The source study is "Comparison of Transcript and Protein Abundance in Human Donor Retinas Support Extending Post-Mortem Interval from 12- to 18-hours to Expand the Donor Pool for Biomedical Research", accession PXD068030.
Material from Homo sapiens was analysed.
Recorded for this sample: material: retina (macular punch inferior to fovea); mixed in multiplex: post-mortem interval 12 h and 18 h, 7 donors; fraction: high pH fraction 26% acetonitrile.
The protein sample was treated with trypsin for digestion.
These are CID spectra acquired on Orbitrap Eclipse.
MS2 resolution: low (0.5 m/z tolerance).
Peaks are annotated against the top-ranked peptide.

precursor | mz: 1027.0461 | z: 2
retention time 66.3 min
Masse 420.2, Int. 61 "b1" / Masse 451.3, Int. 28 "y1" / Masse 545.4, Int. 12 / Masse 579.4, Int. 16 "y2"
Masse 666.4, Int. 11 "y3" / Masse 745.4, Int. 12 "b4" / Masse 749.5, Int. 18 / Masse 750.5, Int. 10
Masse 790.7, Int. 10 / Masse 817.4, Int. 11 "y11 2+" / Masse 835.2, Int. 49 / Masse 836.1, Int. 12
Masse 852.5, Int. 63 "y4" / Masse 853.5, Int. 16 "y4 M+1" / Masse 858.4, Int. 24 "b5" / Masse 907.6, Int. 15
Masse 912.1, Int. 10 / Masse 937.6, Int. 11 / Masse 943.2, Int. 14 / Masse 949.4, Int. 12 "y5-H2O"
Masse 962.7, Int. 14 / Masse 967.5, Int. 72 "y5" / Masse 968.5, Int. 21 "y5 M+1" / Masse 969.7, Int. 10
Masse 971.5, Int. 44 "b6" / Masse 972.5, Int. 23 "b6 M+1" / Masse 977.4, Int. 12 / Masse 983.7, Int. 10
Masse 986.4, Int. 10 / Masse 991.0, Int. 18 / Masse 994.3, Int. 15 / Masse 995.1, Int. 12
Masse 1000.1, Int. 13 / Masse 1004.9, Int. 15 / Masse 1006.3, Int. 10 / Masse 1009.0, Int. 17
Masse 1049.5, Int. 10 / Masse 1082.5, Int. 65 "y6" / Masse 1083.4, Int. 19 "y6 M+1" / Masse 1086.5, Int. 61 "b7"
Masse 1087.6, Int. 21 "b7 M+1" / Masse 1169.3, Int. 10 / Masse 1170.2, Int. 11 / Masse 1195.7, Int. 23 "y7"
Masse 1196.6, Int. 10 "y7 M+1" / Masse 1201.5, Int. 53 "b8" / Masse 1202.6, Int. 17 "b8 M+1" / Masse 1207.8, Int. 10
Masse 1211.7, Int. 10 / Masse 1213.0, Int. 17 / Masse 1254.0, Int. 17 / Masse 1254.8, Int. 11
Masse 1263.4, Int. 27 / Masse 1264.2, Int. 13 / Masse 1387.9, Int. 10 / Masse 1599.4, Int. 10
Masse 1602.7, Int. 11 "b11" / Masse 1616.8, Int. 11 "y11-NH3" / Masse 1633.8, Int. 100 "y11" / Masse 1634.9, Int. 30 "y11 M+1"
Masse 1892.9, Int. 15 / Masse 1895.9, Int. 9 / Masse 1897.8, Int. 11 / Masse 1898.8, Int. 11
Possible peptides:
1. [+304.2071]-DPNNLLN[+0.9840]DWSQK[+304.2071], probability 99%
Theoretical neutral mass: 2052.0773 Da | Mass error: +0.2 ppm | Matched intensity: 62% | Backbone bonds with an ion: 9 of 11 | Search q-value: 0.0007 | Protein: 26S proteasome non-ATPase regulatory subunit 12 (PSMD12, O00232) | Organism: Homo sapiens | Order not shown by the fragments: P2-N4